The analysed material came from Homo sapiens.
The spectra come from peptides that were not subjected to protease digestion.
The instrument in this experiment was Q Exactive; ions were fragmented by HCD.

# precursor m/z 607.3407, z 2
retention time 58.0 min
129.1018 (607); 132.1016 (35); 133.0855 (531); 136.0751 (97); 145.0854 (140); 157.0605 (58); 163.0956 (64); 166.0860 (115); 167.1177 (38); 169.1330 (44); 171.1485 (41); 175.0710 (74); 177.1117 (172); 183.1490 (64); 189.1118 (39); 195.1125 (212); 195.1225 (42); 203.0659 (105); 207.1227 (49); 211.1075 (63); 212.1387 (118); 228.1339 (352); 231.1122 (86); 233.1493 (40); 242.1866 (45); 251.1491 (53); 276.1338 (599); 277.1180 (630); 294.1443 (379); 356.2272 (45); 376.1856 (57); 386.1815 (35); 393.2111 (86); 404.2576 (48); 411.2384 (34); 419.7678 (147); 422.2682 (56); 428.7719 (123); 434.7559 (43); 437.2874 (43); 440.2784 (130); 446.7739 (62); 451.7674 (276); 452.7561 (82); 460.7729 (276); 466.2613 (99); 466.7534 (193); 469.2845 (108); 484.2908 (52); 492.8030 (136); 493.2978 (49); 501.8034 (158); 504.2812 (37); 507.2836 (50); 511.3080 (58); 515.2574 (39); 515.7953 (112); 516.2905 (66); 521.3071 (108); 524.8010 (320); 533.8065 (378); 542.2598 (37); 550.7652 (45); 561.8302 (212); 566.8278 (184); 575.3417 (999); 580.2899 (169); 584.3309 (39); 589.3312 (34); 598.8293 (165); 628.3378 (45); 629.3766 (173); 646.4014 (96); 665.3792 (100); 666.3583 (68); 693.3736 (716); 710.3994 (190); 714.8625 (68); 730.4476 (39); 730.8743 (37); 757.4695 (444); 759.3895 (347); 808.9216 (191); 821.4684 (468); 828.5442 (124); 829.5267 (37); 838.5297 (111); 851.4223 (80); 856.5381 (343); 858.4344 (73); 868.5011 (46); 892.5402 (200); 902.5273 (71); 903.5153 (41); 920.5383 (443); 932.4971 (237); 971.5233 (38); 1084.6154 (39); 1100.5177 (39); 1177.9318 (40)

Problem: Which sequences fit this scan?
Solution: M[+15.9949]RYLLKVQF 0.99

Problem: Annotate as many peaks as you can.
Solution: 136.0751 = immonium Y | 166.0860 = y(1)+ | 276.1338 = y(2)-H2O+ | 277.1180 = y(2)-NH3+ | 294.1443 = y(2)+ | 356.2272 = int KVQ | 376.1856 = y(3)-NH3+ | 393.2111 = y(3)+ | 411.2384 = b(6)++ | 451.7674 = b(7)-H2O++ | 460.7729 = b(7)++ | 504.2812 = y(4)-NH3+ | 515.7953 = b(8)-H2O++ | 516.2905 = b(8)-NH3++ | 521.3071 = y(4)+ | 524.8010 = b(8)++ | 575.3417 = precursor-CH4SO++ | 580.2899 = b(4)+ | 598.8293 = precursor-NH3++ | 629.3766 = b(5)-CH4SO+ | 665.3792 = a(5)+ | 693.3736 = b(5)+ | 730.4476 = y(6)-NH3+ | 757.4695 = b(6)-CH4SO+ | 821.4684 = b(6)+ | 856.5381 = b(7)-CH4SO+ | 892.5402 = a(7)+ | 902.5273 = b(7)-H2O+ | 903.5153 = b(7)-NH3+ | 920.5383 = b(7)+

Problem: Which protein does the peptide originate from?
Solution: Poly [ADP-ribose] polymerase 2 (PARP2, Q9UGN5), residues 569 to 577.